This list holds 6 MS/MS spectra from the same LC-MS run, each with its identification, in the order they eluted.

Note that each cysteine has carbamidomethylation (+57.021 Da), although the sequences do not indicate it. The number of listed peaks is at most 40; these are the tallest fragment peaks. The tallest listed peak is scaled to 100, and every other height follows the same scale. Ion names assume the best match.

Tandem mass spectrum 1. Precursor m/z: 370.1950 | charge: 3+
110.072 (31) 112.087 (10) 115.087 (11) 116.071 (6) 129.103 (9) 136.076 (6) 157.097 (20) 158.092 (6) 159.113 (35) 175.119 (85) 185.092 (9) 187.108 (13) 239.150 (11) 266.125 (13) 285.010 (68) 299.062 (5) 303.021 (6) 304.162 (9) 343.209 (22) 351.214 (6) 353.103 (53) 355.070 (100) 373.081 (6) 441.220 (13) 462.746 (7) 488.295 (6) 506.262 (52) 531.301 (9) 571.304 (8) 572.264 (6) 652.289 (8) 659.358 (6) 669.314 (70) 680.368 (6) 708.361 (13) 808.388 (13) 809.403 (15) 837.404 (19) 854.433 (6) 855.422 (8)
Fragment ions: y1+ +R 175.119, y2+ +E 304.162, y3+ +H 441.220, y4+ +M 572.264, y5+ +P 669.314, y7++ +VR 462.746, y8++ +S 506.262, b2+ +PS 185.092, y1-NH3+ 158.092, y5-NH3+ 652.289, y6-NH3+ 808.388, a2+ 157.097, internal-SV-CO 159.113, internal-SV 187.108, internal-SVR 343.209, immonium H 110.072, immonium R-NH3 112.087
Likeliest peptide: PSVRPMHER (secure, 99%)

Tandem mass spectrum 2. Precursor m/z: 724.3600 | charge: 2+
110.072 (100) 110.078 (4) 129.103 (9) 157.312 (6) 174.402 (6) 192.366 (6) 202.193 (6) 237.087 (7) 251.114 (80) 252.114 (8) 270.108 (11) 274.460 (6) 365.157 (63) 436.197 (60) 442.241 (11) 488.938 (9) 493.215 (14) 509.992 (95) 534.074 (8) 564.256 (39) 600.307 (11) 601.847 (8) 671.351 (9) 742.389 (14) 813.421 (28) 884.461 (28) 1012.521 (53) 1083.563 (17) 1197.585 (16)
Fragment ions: y4+ 442.241, y6+ +GT 600.307, y7+ +A 671.351, y8+ +A 742.389, y9+ +A 813.421, y10+ +A 884.461, y12+ +GA 1012.521, y13+ +A 1083.563, y14+ +N 1197.585, b2+ +[+42.0106]-AH 251.114, b3+ +N 365.157, b4+ +A 436.197, b5+ +G 493.215, b6+ +A 564.256, y1-H2O+ 129.103, immonium H 110.072
Likeliest peptide: [+42.0106]-AHNAGAAAAAGTHSAK (secure, 99%)

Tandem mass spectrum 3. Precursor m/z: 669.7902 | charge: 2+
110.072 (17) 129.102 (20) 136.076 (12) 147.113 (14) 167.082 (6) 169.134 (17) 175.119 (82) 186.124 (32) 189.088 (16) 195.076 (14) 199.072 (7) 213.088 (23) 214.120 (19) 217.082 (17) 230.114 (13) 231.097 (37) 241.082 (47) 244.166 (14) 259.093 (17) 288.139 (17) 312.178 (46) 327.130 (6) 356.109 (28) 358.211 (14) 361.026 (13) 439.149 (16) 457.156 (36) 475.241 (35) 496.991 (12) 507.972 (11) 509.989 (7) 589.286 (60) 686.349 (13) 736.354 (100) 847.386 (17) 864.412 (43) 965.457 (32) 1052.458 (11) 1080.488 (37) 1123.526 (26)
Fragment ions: y1+ +R 175.119, y2+ +H 312.178, y3+ +Y 475.241, y4+ +N 589.286, y5+ +F 736.354, y6+ +Q 864.412, y7+ +T 965.457, y8+ +D 1080.488, b2+ +EE 259.093, y6-NH3+ 847.386, b2-H2O+ 241.082, b3-H2O+ 356.109, b4-H2O+ 457.156, a2+ 231.097, internal-DT-CO 189.088, internal-DT-H2O 199.072, internal-DT 217.082, internal-TQ 230.114, immonium H 110.072, immonium Y 136.076
Likeliest peptide: EEDTQFNYHR (secure, 99%)

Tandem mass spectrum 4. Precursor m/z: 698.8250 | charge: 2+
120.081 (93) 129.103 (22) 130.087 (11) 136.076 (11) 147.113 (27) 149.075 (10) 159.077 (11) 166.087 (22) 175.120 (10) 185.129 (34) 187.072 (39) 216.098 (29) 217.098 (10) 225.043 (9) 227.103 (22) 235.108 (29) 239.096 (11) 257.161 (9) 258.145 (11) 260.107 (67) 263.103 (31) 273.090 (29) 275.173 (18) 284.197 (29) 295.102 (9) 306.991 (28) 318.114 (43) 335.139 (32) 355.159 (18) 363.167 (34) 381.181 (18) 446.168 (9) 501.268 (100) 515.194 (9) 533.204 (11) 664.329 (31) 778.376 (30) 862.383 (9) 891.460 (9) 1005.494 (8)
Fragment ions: y1+ +K 147.113, y2+ +Q 275.173, y4+ +PE 501.268, y5+ +Y 664.329, y6+ +N 778.376, y7+ +L 891.460, y8+ +N 1005.494, b2+ +FD 263.103, y1-H2O+ 129.103, y1-NH3+ 130.087, y2-H2O+ 257.161, y2-NH3+ 258.145, y6-NH3++ 381.181, a2+ 235.108, internal-PE 227.103, immonium F 120.081, immonium Y 136.076
Likeliest peptide: FDENLNYPEQK (secure, 99%)

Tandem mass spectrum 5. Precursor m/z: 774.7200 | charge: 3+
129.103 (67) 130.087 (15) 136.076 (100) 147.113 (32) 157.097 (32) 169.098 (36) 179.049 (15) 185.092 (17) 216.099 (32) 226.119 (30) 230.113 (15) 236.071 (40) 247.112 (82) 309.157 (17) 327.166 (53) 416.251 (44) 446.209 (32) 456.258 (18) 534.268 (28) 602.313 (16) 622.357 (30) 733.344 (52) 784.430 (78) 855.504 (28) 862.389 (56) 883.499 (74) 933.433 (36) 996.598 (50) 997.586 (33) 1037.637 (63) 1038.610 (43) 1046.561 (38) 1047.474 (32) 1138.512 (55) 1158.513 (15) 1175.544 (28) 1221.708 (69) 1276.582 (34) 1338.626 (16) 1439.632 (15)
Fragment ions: y1+ +C 179.049, y2+ +G 236.071, y4+ +PL 446.209, y5+ +R 602.313, y6+ +M 733.344, y7+ +E 862.389, y8+ +A 933.433, y9+ +N 1047.474, y10+ +Q 1175.544, y11+ +T 1276.582, y12+ +Y 1439.632, b4+ 456.258, b7+ +ISQ 784.430, b8+ +V 883.499, b9+ +Y 1046.561, y10-NH3+ 1158.513, a8+ 855.504, internal-SQ 216.099, internal-TQ 230.113, immonium Y 136.076
Likeliest peptide: RIADISQVYTQNAEMRPLGC (secure, 99%)

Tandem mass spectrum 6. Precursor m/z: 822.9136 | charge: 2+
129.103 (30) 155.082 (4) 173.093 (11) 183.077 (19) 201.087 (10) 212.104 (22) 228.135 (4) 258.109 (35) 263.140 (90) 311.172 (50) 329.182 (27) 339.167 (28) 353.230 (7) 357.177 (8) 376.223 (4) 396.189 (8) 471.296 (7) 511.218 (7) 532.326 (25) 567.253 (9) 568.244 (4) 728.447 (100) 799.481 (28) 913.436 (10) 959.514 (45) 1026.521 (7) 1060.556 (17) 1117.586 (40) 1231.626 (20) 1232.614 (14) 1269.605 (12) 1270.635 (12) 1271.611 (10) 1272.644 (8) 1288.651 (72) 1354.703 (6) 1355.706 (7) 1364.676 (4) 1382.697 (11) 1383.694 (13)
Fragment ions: y2+ +PF 263.140, y3+ +L 376.223, y4+ +R 532.326, y6+ +PV 728.447, y7+ +A 799.481, y8+ +C 959.514, y9+ +T 1060.556, y10+ +G 1117.586, y11+ +N 1231.626, y12+ +G 1288.651, b2+ +EA 201.087, b3+ +G 258.109, b4+ +V 357.177, b13+ 1269.605, b14+ +L 1382.697, y12-H2O+ 1270.635, y12-NH3+ 1271.611, b2-H2O+ 183.077, b4-H2O+ 339.167, b5-H2O+ 396.189, b6-NH3+ 511.218, b7-H2O+ 567.253, b14-H2O+ 1364.676, a2+ 173.093, a4+ 329.182, internal-AGV 228.135, internal-PVR 353.230, b14+ isotope 1383.694
Likeliest peptide: EAGVGNGTCAPVRLPF (secure, 99%)

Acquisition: The sample under study is from Homo sapiens. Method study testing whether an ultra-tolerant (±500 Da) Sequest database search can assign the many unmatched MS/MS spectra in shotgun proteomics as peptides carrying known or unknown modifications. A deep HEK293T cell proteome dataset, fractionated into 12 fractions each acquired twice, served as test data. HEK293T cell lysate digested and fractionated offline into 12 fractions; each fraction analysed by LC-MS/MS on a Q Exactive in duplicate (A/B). Sample details: strain: HEK293T; material: cells; method: Q Exactive, data-dependent MS/MS. The data were collected using HCD fragmentation.